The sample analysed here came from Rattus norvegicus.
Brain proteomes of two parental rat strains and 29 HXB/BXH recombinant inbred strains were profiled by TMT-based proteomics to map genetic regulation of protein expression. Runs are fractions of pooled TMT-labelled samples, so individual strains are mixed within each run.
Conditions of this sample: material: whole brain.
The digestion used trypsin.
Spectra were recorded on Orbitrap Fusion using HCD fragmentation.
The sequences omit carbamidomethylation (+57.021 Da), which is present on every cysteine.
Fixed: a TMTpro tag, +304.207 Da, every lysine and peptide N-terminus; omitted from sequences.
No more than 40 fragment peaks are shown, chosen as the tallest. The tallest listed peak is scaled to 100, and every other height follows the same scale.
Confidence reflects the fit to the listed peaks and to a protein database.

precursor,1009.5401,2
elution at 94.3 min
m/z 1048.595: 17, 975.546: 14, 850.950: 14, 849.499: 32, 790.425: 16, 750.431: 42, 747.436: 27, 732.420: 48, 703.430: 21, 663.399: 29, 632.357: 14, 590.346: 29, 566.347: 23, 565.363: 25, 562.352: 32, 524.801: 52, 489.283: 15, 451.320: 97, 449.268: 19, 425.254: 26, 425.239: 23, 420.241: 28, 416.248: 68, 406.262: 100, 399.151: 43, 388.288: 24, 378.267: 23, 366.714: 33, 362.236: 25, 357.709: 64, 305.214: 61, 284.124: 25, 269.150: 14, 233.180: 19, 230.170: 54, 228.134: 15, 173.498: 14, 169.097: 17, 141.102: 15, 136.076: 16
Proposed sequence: TPESALECFLDK (90%)
Calculated mass: 2017.0687 Da
Precursor error: -1.5 ppm
Bond coverage: 5 of 11
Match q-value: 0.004
Species: Rattus norvegicus
Precursor neutral mass: 2017.066 Da
Stretches of unproven order: P2-E3, S4-A5, L6-L10
Assigned peaks:
cleaved tag	305.214
a1	378.267
b1	406.262
y1	451.320
y2	566.347
b3	632.357
b5	790.425